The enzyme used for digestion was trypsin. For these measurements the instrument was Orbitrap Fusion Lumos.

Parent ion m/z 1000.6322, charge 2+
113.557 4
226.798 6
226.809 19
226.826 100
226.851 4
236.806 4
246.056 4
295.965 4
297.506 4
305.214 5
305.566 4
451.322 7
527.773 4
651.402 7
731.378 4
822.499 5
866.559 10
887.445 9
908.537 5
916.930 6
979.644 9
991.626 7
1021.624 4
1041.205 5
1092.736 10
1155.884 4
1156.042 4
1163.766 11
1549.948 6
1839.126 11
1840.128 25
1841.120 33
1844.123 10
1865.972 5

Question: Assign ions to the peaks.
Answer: y1 451.322; y3 651.402; y6 908.537; y7 1021.624; b2 866.559; b3 979.644; b4 1092.736; b5 1163.766; b9 1549.948; prec-H2O(2+) 991.626; cleaved tag 305.214

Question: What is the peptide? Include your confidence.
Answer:
1. (+304.21)-EK(+304.21)IIASVAEK(+304.21) (99%)

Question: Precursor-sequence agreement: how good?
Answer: The calculated m/z is 1000.6322, so the error is 0.0 ppm.